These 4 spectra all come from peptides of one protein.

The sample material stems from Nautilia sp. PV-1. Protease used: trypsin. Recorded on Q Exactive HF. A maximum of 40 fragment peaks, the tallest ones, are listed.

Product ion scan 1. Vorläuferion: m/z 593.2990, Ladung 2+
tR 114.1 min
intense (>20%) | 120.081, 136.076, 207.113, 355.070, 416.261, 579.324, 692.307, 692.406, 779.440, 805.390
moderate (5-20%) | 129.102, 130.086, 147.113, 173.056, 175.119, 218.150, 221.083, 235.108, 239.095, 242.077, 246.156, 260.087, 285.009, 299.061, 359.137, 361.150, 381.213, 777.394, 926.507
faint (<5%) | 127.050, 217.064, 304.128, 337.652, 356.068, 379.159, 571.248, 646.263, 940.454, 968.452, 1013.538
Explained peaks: [(175.119, "y_1 +R"), (246.156, "y_2 +A"), (416.261, "y_4 +GI"), (579.324, "y_5 +Y"), (692.406, "y_6 +I"), (779.440, "y_7 +S"), (926.507, "y_8 +F"), (1013.538, "y_9 +S"), (173.056, "b_2 +GD"), (260.087, "b_3 +S"), (242.077, "b_3-H2O"), (207.113, "internal-SF-CO"), (235.108, "internal-SF"), (120.081, "imm(F)"), (136.076, "imm(Y)")]
Proposed sequence: GDSFSIYGIAR, near certain

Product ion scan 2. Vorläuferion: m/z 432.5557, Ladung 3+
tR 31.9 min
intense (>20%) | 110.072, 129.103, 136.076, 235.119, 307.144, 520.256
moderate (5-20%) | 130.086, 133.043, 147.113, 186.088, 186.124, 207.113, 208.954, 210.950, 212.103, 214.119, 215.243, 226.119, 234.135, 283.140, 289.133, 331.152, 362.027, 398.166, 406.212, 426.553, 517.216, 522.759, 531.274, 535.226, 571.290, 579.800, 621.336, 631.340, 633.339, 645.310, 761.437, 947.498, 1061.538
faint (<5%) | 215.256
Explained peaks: [(147.113, "y_1 +K"), (307.144, "y_2 +C[+57.0215]"), (406.212, "y_3 +V"), (520.256, "y_4 +N"), (633.339, "y_5 +L"), (761.437, "y_6 +K"), (947.498, "y_8 +AD"), (1061.538, "y_9 +N"), (531.274, "y_9^2+"), (579.800, "y_10^2+ +P"), (235.119, "b_2 +HP"), (535.226, "b_5 +NAD"), (129.103, "y_1-H2O"), (130.086, "y_1-NH3"), (289.133, "y_2-H2O"), (522.759, "y_9-NH3^2+"), (571.290, "y_10-NH3^2+"), (331.152, "b_3-H2O"), (517.216, "b_5-H2O"), (645.310, "b_6-H2O"), (426.553, "precursor-H2O^3+"), (186.088, "internal-NA"), (186.124, "internal-NV-CO"), (212.103, "internal-PN"), (214.119, "internal-NV"), (283.140, "internal-PNA"), (398.166, "internal-PNAD"), (110.072, "imm(H)"), (133.043, "imm(C(cam))")]
Proposed sequence: HPNADKLNVC[+57.0215]K, near certain

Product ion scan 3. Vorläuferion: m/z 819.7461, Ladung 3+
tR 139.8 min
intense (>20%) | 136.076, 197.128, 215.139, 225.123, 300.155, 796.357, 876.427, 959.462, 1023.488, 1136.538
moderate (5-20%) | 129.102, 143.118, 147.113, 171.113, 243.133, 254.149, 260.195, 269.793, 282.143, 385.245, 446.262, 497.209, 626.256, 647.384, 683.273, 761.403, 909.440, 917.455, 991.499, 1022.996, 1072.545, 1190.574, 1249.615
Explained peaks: [(147.113, "y_1 +K"), (260.195, "y_2 +L"), (446.262, "y_4 +GE"), (761.403, "y_7 +DSL"), (876.427, "y_8 +D"), (1136.538, "y_10 +IM[+15.9949]"), (1249.615, "y_11 +I"), (1022.996, "y_18^2+"), (243.133, "b_2 +EI"), (300.155, "b_3 +G"), (909.440, "b_8"), (129.102, "y_1-H2O"), (959.462, "y_9-CH4SO"), (1072.545, "y_10-CH4SO"), (225.123, "b_2-H2O"), (282.143, "b_3-H2O"), (1190.574, "b_11-H2O"), (215.139, "a_2"), (143.118, "internal-IG-CO"), (171.113, "internal-IG"), (497.209, "internal-PDFH"), (626.256, "internal-PDFHE"), (683.273, "internal-PDFHEG")]
Proposed sequence: EIGLPDFHEGIIIM[+15.9949]DDSLGELK, near certain

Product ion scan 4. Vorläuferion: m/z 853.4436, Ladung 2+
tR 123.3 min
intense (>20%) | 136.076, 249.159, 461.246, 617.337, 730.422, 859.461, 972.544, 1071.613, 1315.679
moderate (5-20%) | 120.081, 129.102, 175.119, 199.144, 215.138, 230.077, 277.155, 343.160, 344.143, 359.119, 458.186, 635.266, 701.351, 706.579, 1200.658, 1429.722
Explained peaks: [(175.119, "y_1 +R"), (461.246, "y_4 +TAN"), (617.337, "y_6 +GV"), (730.422, "y_7 +L"), (859.461, "y_8 +E"), (972.544, "y_9 +I"), (1071.613, "y_10 +V"), (1200.658, "y_11 +E"), (1315.679, "y_12 +D"), (1429.722, "y_13 +N"), (277.155, "b_2 +YL"), (635.266, "b_5 +NDE"), (249.159, "a_2"), (230.077, "internal-ND"), (343.160, "internal-LND"), (344.143, "internal-DEV"), (359.119, "internal-NDE"), (458.186, "internal-NDEV"), (136.076, "imm(Y)")]
Proposed sequence: YLNDEVIELGVTANR, near certain

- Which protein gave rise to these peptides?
  Phenylalanine--tRNA ligase beta subunit (pheT, B9L9K3, Nautilia profundicola).

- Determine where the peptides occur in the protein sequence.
  HPNADKLNVCK (56-66), EIGLPDFHEGIIIMDDSLGELK (123-144), YLNDEVIELGVTANR (152-166), GDSFSIYGIAR (167-177).

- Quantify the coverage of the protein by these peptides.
  The sequence coverage is 59 of 749 residues, equal to 8%.